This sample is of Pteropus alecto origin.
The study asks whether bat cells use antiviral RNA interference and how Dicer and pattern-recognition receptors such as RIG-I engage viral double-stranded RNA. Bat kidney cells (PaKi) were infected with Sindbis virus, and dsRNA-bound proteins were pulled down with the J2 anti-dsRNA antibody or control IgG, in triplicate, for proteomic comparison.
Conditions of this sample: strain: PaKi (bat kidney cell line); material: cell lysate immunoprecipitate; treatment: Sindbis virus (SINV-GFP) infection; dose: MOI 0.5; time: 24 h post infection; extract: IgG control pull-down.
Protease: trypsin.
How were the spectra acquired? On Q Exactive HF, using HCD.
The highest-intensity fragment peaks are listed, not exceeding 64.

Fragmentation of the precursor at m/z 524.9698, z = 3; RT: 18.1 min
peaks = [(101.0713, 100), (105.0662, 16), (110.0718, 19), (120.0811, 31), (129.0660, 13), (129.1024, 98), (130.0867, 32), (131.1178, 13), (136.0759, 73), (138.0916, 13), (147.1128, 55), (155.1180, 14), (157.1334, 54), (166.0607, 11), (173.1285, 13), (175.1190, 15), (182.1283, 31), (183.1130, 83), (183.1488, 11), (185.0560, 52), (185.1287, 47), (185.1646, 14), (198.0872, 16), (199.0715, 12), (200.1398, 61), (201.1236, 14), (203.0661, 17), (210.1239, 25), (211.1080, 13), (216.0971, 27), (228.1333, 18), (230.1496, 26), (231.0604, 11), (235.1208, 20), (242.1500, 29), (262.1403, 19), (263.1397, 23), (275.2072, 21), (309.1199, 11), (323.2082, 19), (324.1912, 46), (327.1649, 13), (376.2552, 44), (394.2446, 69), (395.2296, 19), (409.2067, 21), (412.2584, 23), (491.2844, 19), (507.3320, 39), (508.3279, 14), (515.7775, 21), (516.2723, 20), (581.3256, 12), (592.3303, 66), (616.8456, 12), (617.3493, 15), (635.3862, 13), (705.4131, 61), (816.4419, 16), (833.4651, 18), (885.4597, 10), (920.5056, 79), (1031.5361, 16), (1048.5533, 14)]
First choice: QVLALQSQLTDTKK
Probability correct: 0.99
Alternatives: none
Error: -0.4 ppm
Bonds covered: 12 of 13
Measured neutral mass: 1571.888 Da
Fragment matches:
mz,ion
147.1128,y1+
275.2072,y2+
376.2552,y3+
491.2844,y4+
592.3303,y5+
705.4131,y6+
833.4651,y7+
920.5056,y8+
1048.5533,y9+
581.3256,y10++
616.8456,y11++
228.1333,b2+
412.2584,b4+
129.1024,y1-H2O+
130.0867,y1-NH3+
816.4419,y7-NH3+
1031.5361,y9-NH3+
515.7775,y9-H2O++
516.2723,y9-NH3++
210.1239,b2-H2O+
211.1080,b2-NH3+
323.2082,b3-H2O+
324.1912,b3-NH3+
394.2446,b4-H2O+
395.2296,b4-NH3+
507.3320,b5-H2O+
635.3862,b6-H2O+
101.0713,a1+
200.1398,a2+
157.1334,int LA-CO
185.1287,int LA
198.0872,int QS-H2O
216.0971,int QS
230.1496,int TK
242.1500,int LQ
617.3493,y11++ iso1